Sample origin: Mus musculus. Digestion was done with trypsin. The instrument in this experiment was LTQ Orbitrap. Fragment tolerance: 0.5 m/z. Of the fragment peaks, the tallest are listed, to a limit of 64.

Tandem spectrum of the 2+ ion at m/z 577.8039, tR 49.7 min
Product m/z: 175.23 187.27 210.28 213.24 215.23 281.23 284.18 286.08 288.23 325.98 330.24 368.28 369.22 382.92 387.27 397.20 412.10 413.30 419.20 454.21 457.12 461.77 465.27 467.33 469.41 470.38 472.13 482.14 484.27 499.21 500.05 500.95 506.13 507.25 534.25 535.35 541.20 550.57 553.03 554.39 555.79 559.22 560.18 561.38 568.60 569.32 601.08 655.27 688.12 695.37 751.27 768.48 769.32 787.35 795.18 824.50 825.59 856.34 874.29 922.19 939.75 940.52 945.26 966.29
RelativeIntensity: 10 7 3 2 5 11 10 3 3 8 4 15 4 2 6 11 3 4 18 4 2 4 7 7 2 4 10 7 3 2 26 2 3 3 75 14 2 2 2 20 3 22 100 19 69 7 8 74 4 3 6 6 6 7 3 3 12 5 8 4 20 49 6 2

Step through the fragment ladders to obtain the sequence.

The precursor at m/z 577.8039, charge 2+, has a neutral mass of 1153.593 Da.

y ladder, read from the C-terminal end, beginning with water plus a proton (19.018):
y? 210.28: +191.26 = a gap (residues unknown)
y? 281.23: +70.95 = A
y? 368.28: +87.05 = S
y? 467.33: +99.05 = V
y? 554.39: +87.06 = S
y? 655.27: +100.88 = T
y? 768.48: +113.21 = L/I
y? 825.59: +57.11 = G
y? 940.52: +114.93 = D
Final y -> MH+: 214.08 = a mass that would fit D + V, or L/I + T

From the N-terminus, the b series, with one proton (1.007) as its origin:
b2 215.23: +214.22 = a mass that would fit D + V, or L/I + T
b3 330.24: +115.01 = D
b4 387.27: +57.03 = G
b5 500.05: +112.78 = L/I
b6 601.08: +101.03 = T
b? 787.35: +186.27 = a mass that would fit W, or A + D, or E + G, or S + V
b? 874.29: +86.94 = S
How far from the last b ion to MH+ minus water? 262.30 = a mass that would fit D + F, or D + M(+15.99), or M + M, or V + Y

Together the steps give [214.22]DGLTSVSA[191.26], with each open stretch written as its mass. L is written for L/I.

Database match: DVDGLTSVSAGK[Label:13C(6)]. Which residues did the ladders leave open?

214.22 = DV (calculated 214.095)
191.26 = GK[Label:13C(6)] (calculated 191.137)
Total: 1153.592 Da calculated, 1153.593 Da from the precursor.

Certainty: firm, 99%
Assigned peaks: a2 at 187.27, y2 at 210.28, b2 at 215.23, y3 at 281.23, b3 at 330.24, y4 at 368.28, b4 at 387.27, y5 at 467.33, a5 at 472.13, b5-H2O at 482.14, b5 at 500.05, b5 isotope at 500.95, y6 at 554.39, parent-H2O++ at 568.60, b6 at 601.08, y7 at 655.27, y8 at 768.48, b8-H2O at 769.32, b8 at 787.35, y9 at 825.59, b9-H2O at 856.34, b9 at 874.29, y10 at 940.52